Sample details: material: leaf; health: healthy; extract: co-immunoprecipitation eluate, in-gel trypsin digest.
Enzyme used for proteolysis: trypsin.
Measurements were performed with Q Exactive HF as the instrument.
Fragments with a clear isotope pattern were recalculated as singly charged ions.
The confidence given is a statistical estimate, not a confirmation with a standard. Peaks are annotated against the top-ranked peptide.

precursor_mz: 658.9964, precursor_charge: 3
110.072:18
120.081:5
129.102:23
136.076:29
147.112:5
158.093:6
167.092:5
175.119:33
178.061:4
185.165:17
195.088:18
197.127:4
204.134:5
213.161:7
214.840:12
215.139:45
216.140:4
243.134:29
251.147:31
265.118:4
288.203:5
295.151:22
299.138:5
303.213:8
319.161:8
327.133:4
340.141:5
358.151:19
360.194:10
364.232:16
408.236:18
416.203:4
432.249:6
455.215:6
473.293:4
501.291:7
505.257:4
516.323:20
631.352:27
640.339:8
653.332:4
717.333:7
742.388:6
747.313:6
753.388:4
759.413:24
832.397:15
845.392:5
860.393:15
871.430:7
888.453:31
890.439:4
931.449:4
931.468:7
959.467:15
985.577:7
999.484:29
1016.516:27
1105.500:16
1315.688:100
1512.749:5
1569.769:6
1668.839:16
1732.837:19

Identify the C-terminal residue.
It is arginine (R).

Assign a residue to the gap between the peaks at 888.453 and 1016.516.
Measured gap 128.063 versus residue mass 128.059: a match to glutamine (Q).

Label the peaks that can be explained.
- imm(H), 110.072
- imm(Y), 136.076
- y1-NH3, 158.093
- int GH-CO, 167.092
- y1, 175.119
- int LV-CO, 185.165
- int GH, 195.088
- int LV, 213.161
- a2, 215.139
- b2, 243.134
- y2, 303.213
- int YGH, 358.151
- int M[Oxidation]LV, 360.194
- y4, 516.323
- y5, 631.352
- y6-NH3, 742.388
- b6, 747.313
- y6, 759.413
- a7, 832.397
- b7, 860.393
- y7-NH3, 871.430
- y7, 888.453
- y15(2+), 931.449
- a8, 931.468
- b8, 959.467
- y8-NH3, 999.484
- y8, 1016.516
- y12, 1512.749
- y13, 1569.769
- y14-CH4SO, 1668.839
- y14, 1732.837

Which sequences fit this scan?
LEYGHM[Oxidation]LVQEQDNVKR
Estimated probability: 0.90
Could also be: LEYGH[Oxidation]MLVQEQDNVKR (confidence 0.05)

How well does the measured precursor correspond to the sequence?
Calculation gives m/z 658.9949, hence an error of +2.3 ppm.

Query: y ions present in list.
y1, y2, y4, y5, y6, y7, y8, y12, y13, y14 and y15.